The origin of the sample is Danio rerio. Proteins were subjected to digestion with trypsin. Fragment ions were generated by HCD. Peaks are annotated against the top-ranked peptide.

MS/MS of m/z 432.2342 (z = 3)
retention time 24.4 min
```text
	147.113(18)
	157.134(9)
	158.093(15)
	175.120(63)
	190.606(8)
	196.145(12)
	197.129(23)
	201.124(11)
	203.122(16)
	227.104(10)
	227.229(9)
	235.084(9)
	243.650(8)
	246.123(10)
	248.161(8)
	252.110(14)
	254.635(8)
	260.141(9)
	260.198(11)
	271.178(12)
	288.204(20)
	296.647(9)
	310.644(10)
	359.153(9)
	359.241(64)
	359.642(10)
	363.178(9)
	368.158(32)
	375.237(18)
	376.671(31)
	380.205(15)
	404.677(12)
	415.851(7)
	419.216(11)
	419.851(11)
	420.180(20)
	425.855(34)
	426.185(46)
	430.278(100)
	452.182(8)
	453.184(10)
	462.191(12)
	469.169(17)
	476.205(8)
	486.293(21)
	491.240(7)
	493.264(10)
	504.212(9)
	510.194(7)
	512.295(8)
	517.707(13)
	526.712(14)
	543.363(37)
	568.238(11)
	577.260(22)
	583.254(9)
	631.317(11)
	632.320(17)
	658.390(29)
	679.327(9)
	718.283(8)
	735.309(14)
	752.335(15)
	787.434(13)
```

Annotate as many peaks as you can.
y1 +R = 175.120 | y2 +L = 288.204 | y3 +A = 359.241 | y4 +A = 430.278 | y5 +L = 543.363 | y6 +D = 658.390 | y7 +E = 787.434 | b3 +KNH = 380.205 | b3^2 = 190.606 | b4^2 +Q = 254.635 | b6 +ED = 752.335 | b6^2 = 376.671 | y1-NH3 = 158.093 | y2-NH3 = 271.178 | b3-NH3 = 363.178 | b4-NH3 = 491.240 | b4-NH3^2 = 246.123 | b5-NH3^2 = 310.644 | b6-NH3 = 735.309 | b6-NH3^2 = 368.158 | internal NH = 252.110 | internal HQED = 510.194

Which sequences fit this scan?
KNHQEDLAALR
Estimated probability: 0.99

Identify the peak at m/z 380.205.
The signal at m/z 380.205 is annotated b3: the first 3 residues (KNH), charge 1+.

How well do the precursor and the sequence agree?
We calculate m/z 432.2336, so the error is +1.4 ppm.

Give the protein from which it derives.
Keratin 94 (krt94, Q05AL9), residues 232 to 242.

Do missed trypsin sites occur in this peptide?
1, located after K1.